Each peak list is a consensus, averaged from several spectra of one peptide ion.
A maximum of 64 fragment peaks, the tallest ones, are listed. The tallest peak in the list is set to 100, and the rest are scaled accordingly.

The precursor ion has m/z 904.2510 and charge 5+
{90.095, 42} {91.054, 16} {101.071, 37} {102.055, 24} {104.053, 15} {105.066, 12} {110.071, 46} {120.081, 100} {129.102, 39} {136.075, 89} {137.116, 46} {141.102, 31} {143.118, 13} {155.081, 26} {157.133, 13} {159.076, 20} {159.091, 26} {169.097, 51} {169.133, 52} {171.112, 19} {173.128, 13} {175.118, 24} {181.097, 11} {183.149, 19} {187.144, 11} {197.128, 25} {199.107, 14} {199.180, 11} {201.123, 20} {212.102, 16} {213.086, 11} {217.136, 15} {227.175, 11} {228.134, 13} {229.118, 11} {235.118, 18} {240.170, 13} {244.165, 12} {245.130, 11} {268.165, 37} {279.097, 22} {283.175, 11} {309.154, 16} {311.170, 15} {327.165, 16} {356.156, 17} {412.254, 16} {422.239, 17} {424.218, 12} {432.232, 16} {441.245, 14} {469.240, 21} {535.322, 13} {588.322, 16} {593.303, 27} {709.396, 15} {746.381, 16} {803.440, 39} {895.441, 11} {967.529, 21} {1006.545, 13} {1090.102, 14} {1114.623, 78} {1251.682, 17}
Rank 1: FSQAGLAAIYDAEPGSNLTASGEAFDPTQLTAAHPTLPIPSYAR (60%)
Fragment ions:
{90.095, 42}(unknown) {91.054, 16}(unknown) {101.071, 37}(Imm-Q) {102.055, 24}(Imm-E) {104.053, 15}(unknown) {105.066, 12}(unknown) {110.071, 46}(Imm-H) {120.081, 100}(Imm-F) {129.102, 39}(unknown) {136.075, 89}(Imm-Y) {137.116, 46}(unknown) {141.102, 31}(unknown) {143.118, 13}(unknown) {155.081, 26}(unknown) {157.133, 13}(unknown) {159.076, 20}(unknown) {159.091, 26}(unknown) {169.097, 51}(unknown) {169.133, 52}(unknown) {171.112, 19}(unknown) {173.128, 13}(unknown) {175.118, 24}(y1) {181.097, 11}(unknown) {183.149, 19}(unknown) {187.144, 11}(unknown) {197.128, 25}(unknown) {199.107, 14}(unknown) {199.180, 11}(unknown) {201.123, 20}(unknown) {212.102, 16}(unknown) {213.086, 11}(unknown) {217.136, 15}(unknown) {227.175, 11}(unknown) {228.134, 13}(unknown) {229.118, 11}(unknown) {235.118, 18}(unknown) {240.170, 13}(unknown) {244.165, 12}(unknown) {245.130, 11}(unknown) {268.165, 37}(unknown) {279.097, 22}(unknown) {283.175, 11}(unknown) {309.154, 16}(internal PTQ-H2O) {311.170, 15}(unknown) {327.165, 16}(internal PTQ) {356.156, 17}(internal PGSN) {412.254, 16}(unknown) {422.239, 17}(unknown) {424.218, 12}(unknown) {432.232, 16}(unknown) {441.245, 14}(unknown) {469.240, 21}(internal PGSNL) {535.322, 13}(unknown) {588.322, 16}(unknown) {593.303, 27}(y5) {709.396, 15}(unknown) {746.381, 16}(b8) {803.440, 39}(y7) {895.441, 11}(unknown) {967.529, 21}(y18^2+) {1006.545, 13}(unknown) {1090.102, 14}(unknown) {1114.623, 78}(y10) {1251.682, 17}(y11)

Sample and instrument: The material is from Escherichia coli. How were the ions fragmented? By HCD.